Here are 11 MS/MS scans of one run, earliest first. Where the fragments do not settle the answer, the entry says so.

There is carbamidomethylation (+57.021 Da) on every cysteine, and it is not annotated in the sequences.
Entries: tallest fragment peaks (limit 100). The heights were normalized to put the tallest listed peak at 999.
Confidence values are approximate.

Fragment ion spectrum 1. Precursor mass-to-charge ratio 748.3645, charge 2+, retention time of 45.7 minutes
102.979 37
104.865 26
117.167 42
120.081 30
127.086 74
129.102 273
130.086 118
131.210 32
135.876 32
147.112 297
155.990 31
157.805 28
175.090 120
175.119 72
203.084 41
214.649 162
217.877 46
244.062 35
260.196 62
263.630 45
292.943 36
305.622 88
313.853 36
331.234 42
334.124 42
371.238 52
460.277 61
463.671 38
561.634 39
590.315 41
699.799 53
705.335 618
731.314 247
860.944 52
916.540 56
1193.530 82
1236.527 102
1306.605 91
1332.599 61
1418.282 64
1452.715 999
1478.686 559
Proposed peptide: AMDEK[Acetyl]RFDEAIK via the M+1 peak
Match confidence: 75%
Other contenders: something unlisted (25%)
Observed mass: 1494.714 Da (M+1 peak)
Identified fragments:
y1: 147.112
y2: 260.196
y3: 331.234
y4: 460.277
b2: 203.084
y1-H2O: 129.102
y1-NH3: 130.086
a2: 175.090
immonium F: 120.081

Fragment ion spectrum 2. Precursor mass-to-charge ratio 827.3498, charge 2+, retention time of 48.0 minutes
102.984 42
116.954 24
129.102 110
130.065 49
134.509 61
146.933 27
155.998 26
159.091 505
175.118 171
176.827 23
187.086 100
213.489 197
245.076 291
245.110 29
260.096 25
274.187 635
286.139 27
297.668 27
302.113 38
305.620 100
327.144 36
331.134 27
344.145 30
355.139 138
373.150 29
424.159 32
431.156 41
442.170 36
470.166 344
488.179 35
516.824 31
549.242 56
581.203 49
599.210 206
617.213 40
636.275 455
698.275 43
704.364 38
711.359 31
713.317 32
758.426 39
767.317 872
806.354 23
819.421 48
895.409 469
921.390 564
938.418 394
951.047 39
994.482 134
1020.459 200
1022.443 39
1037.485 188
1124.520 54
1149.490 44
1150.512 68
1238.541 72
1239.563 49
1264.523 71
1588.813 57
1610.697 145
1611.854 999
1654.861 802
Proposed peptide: EGWDEVK[Acetyl]MSCDVR via the M+1 peak
Match confidence: 99%
Formula: C68H105N19O25S2
Protein match: Nebulin (Neb, A0A571BF58)
Position in protein: 4699-4711
Observed mass: 1652.685 Da (M+1 peak)
Identified fragments:
y1: 175.118
y2: 274.187
y4: 549.242
y5: 636.275
y6: 767.317
b3: 373.150
b4: 488.179
b5: 617.213
b3-H2O: 355.139
b4-H2O: 470.166
b5-H2O: 599.210
b6-H2O: 698.275
internal DEV: 344.145
internal WDE: 431.156
immonium W: 159.091

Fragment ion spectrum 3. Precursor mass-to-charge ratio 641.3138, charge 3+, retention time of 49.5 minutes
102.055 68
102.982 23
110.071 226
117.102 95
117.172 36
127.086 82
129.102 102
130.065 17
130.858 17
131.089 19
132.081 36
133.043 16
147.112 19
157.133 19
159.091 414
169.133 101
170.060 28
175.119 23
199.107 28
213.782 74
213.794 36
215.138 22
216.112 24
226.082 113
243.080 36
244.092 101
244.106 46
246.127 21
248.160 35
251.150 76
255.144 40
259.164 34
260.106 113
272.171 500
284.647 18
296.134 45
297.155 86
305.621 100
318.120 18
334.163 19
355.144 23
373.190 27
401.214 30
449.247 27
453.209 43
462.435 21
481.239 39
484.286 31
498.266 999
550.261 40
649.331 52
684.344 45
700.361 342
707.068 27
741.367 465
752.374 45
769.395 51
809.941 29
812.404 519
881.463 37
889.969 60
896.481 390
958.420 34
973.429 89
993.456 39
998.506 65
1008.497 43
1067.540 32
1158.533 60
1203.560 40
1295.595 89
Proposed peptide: ENVK[Acetyl]LHCSVAGWPEPR via the M+1 peak
Match confidence: 98%
Formula: C84H129N25O25S
Protein match: Myomesin-1 (Myom1, Q62234)
Position in protein: 273-288
Observed mass: 1920.920 Da (M+1 peak)
Identified fragments:
y1: 175.119
y2: 272.171
y3: 401.214
y4: 498.266
y5: 684.344
y6: 741.367
y7: 812.404
y9: 998.506
y10: 1158.533
y11: 1295.595
b2: 244.092
y2-NH3: 255.144
y4-NH3: 481.239
y5-NH3 2+: 334.163
b2-H2O: 226.082
a1: 102.055
internal GW-CO: 216.112
internal GW: 244.106
internal LH: 251.150
immonium H: 110.071
immonium C(cam): 133.043
immonium W: 159.091

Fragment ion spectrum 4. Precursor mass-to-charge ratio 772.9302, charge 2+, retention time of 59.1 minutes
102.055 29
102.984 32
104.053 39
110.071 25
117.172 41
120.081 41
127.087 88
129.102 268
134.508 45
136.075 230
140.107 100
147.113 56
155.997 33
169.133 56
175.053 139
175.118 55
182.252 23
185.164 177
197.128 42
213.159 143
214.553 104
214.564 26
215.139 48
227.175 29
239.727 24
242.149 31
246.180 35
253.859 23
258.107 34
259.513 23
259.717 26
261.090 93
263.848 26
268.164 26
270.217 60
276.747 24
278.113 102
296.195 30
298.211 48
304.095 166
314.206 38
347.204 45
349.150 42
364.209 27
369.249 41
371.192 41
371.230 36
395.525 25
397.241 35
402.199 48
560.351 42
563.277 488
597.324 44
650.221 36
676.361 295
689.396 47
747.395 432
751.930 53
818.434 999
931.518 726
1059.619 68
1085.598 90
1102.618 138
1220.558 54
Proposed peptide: VLTEK[Acetyl]LAAISEATR via the M+1 peak
Match confidence: 90%
Formula: C67H118N18O23
Protein match: Plectin (Plec, Q9QXS1)
Position in protein: 1979-1992
Observed mass: 1543.846 Da (M+1 peak)
Identified fragments:
y1: 175.118
y3: 347.204
y5: 563.277
y6: 676.361
y7: 747.395
y8: 818.434
y9: 931.518
b2: 213.159
b3: 314.206
b3-H2O: 296.195
a2: 185.164
internal LT-H2O: 197.128
internal LT: 215.139
internal LAAI: 369.249
immonium E: 102.055

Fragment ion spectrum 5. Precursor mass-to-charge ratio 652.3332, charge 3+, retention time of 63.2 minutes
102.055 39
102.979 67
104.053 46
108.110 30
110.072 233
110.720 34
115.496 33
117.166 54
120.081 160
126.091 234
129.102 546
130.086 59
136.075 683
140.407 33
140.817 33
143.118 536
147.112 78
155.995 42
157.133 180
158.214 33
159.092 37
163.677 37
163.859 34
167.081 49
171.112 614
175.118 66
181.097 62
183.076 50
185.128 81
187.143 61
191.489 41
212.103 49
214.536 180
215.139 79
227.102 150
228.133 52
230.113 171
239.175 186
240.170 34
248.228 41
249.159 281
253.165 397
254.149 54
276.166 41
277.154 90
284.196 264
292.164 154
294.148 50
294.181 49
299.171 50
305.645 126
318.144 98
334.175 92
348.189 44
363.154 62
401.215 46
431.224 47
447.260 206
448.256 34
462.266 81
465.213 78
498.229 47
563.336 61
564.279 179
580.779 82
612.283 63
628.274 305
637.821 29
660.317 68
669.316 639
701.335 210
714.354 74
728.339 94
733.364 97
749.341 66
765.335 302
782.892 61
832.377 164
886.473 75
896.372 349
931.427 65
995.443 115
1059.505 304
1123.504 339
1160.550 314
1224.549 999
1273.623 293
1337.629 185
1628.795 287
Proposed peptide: VAIYK[Acetyl]LTGAVMHYGNM[Oxidation]K via the M+1 peak
Match confidence: 99%
Formula: C88H140N22O24S2
Protein match: Myosin-4 (Myh4, Q5SX39)
Position in protein: 350-366
Observed mass: 1953.978 Da (M+1 peak)
Identified fragments:
y1: 147.112
y2: 294.148
y4: 465.213
y5: 628.274
y6: 765.335
y7: 896.372
y8: 995.443
y8 2+: 498.229
y10: 1123.504
y11: 1224.549
y12: 1337.629
y12 2+: 669.316
b2: 171.112
b3: 284.196
b4: 447.260
y1-H2O: 129.102
y1-NH3: 130.086
y4-CH4SO: 401.215
y5-CH4SO: 564.279
y6-CH4SO: 701.335
y7-CH4SO: 832.377
y10-CH4SO: 1059.505
y11-CH4SO: 1160.550
y12-H2O 2+: 660.317
a2: 143.118
internal AI-CO: 157.133
internal AI: 185.128
internal LT-CO: 187.143
internal TGA-H2O: 212.103
internal LT: 215.139
internal GAV: 228.133
internal TGA: 230.113
internal IY-CO: 249.159
internal IY: 277.154
internal YK[Acetyl]: 334.175
internal AIY: 348.189
immonium M: 104.053
immonium H: 110.072
immonium K(ac)-NH3: 126.091
immonium Y: 136.075

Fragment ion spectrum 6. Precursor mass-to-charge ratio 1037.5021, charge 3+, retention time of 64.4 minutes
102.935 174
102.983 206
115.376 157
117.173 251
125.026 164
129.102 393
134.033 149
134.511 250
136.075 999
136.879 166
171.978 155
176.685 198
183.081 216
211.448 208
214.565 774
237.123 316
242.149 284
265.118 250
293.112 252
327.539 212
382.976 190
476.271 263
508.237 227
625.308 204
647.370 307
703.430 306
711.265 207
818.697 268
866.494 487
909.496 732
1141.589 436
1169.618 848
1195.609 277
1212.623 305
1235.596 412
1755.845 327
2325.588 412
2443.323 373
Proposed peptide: QLENSEK[Acetyl]YEITYEDGVATMYVKDITK via the M+1 peak
Match confidence: 60%
Other contenders: something unlisted (40%)
Observed mass: 3109.484 Da (M+1 peak)
Identified fragments:
y4: 476.271
y6: 703.430
y7: 866.494
y10: 1169.618
b2: 242.149
y1-H2O: 129.102
immonium Y: 136.075

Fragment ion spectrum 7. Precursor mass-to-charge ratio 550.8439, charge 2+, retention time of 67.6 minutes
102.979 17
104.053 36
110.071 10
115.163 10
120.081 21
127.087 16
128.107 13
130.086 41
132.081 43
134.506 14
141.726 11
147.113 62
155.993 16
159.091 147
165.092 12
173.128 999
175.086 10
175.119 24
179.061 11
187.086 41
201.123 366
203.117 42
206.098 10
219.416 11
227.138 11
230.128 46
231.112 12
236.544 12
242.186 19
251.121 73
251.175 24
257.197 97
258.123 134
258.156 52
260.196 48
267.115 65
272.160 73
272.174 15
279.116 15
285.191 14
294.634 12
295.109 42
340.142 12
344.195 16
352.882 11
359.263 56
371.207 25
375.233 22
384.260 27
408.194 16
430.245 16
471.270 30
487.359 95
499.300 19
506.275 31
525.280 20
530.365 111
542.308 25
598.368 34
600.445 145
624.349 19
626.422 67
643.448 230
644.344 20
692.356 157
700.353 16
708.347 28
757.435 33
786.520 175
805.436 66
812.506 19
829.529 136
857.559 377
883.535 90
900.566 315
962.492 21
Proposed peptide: SLAWLK[Carbamyl]VLK
Match confidence: 90%
Formula: C53H89N13O12
Protein match: Titin (Ttn, A2ASS6)
Position in protein: 28898-28906
Observed mass: 1099.673 Da
Identified fragments:
y1: 147.113
y2: 260.196
y3: 359.263
y4: 530.365
y5: 643.448
y6: 829.529
y7: 900.566
b2: 201.123
b3: 272.160
y1-NH3: 130.086
y2-H2O: 242.186
y5-NH3: 626.422
y6-NH3: 812.506
y7-NH3: 883.535
a2: 173.128
internal AW-CO: 230.128
internal LK[Carbamyl]-CO: 257.197
internal AW: 258.123
internal LK[Carbamyl]: 285.191
internal LAW: 371.207
internal LK[Carbamyl]V: 384.260
internal WLK[Carbamyl]: 471.270
internal AWLK[Carbamyl]: 542.308
immonium W: 159.091

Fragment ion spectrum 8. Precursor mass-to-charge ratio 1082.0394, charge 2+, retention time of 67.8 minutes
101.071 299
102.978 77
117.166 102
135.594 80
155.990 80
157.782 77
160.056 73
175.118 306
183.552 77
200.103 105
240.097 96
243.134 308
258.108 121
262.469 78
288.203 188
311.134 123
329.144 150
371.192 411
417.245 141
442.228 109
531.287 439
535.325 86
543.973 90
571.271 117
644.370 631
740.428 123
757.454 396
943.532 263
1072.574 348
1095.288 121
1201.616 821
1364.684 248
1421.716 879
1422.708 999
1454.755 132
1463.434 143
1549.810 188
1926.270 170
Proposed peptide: LEQAEK[Acetyl]GYEEWLLNEIR via the M+1 peak
Match confidence: 99%
Formula: C97H148N24O32
Observed mass: 2162.064 Da (M+1 peak)
Identified fragments:
y1: 175.118
y2: 288.203
y3: 417.245
y4: 531.287
y5: 644.370
y6: 757.454
y7: 943.532
y8: 1072.574
y9: 1201.616
y10: 1364.684
y11: 1421.716
b2: 243.134
b3: 371.192
b4: 442.228
b5: 571.271
y6-NH3: 740.428
internal QA: 200.103
internal EQ-H2O: 240.097
internal EQ: 258.108
internal EQA-H2O: 311.134
internal EQA: 329.144
immonium Q: 101.071
y11 isotope: 1422.708

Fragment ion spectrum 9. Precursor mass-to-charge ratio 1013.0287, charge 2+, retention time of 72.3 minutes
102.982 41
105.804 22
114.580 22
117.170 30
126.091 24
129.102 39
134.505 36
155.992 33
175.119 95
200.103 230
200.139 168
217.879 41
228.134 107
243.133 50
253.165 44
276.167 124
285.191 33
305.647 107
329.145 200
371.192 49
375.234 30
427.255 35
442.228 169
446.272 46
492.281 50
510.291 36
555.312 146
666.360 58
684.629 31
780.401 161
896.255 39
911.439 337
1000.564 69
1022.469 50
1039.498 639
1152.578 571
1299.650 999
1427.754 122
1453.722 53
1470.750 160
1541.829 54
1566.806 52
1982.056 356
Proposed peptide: AQELLK[Acetyl]FLQMNGYAVTR via the M+1 peak
Match confidence: 99%
Formula: C91H146N24O26S
Protein match: Ryanodine receptor 1 (Ryr1, E9PZQ0)
Position in protein: 2924-2940
Observed mass: 2024.043 Da (M+1 peak)
Identified fragments:
y1: 175.119
y2: 276.167
y3: 375.234
y4: 446.272
y6: 666.360
y7: 780.401
y8: 911.439
y9: 1039.498
y10: 1152.578
y11: 1299.650
b2: 200.103
b3: 329.145
b4: 442.228
b5: 555.312
y9-NH3: 1022.469
internal EL: 243.133
internal QEL: 371.192
immonium K(ac)-NH3: 126.091

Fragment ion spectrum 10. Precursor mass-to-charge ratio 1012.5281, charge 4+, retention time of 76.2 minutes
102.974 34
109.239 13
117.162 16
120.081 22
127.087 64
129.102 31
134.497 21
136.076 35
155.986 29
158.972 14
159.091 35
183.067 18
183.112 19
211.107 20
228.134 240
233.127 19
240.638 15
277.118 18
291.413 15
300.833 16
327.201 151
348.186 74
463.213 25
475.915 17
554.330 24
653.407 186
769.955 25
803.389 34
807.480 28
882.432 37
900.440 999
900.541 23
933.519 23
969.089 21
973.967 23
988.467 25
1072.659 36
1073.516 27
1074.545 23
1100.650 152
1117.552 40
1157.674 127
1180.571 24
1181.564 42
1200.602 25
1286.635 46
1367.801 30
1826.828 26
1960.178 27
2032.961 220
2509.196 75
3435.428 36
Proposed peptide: LNVLGRPGPPVGPIK[Acetyl]FESISADQMTLSWLPPKDDGGSK via the M+1 peak
Match confidence: 90%
Formula: C182H289N47O55S
Protein match: Titin (Ttn, A2ASS6)
Position in protein: 18000-18037
Observed mass: 4046.083 Da (M+1 peak)
Identified fragments:
y4: 348.186
y5: 463.213
y8: 803.389
y9: 900.440
y12: 1286.635
y19: 2032.961
y20 2+: 1073.516
y22 2+: 1181.564
y23: 2509.196
b2: 228.134
b3: 327.201
b6: 653.407
b8: 807.480
b11: 1100.650
b12: 1157.674
b14: 1367.801
y1-H2O: 129.102
y9-H2O: 882.432
b2-NH3: 211.107
a11: 1072.659
internal FE: 277.118
immonium F: 120.081
immonium W: 159.091

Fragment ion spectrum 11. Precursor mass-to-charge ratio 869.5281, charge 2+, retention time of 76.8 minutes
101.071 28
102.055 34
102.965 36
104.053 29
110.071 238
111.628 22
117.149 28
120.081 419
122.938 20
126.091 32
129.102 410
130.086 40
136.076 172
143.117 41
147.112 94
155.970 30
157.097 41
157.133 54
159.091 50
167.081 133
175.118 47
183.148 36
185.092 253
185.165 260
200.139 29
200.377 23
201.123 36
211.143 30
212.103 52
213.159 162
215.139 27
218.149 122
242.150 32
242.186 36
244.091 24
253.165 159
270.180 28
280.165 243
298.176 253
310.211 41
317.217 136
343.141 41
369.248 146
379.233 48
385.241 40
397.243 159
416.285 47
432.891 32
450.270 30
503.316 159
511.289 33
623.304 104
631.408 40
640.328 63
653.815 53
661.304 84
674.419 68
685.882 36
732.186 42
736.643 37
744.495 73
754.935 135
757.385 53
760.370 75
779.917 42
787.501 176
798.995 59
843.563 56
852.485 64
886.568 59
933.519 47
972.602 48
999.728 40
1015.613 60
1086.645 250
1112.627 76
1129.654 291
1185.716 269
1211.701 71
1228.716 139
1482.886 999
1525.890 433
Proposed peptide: VLPSIVNEVLK[Carbamyl]SVVAK
Match confidence: 90%
Formula: C79H140N20O23
Protein match: Prohibitin-2 (Phb2, O35129)
Position in protein: 132-147
Observed mass: 1737.042 Da
Identified fragments:
y1: 147.112
y2: 218.149
y3: 317.217
y4: 416.285
y5: 503.316
y6: 674.419
y7: 787.501
y8: 886.568
y9: 1015.613
y10: 1129.654
y11: 1228.716
y14: 1525.890
b2: 213.159
b3: 310.211
b4: 397.243
b8: 852.485
y1-H2O: 129.102
y1-NH3: 130.086
y2-H2O: 200.139
y2-NH3: 201.123
y10-NH3: 1112.627
y11-NH3: 1211.701
y14-NH3 2+: 754.935
b4-H2O: 379.233
a2: 185.165
a4: 369.248
internal VVA: 270.180
internal LPS-H2O: 280.165
internal LPS: 298.176
internal PSIVN: 511.289
internal PSIVNE: 640.328
immonium E: 102.055

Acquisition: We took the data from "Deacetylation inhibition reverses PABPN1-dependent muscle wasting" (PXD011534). Sample from Mus musculus. Experimental condition: genotype: PABPN1 knockdown (shRNA); extract: acetyl-lysine peptide enrichment. The proteins had been digested by trypsin. Instrument used: Q Exactive.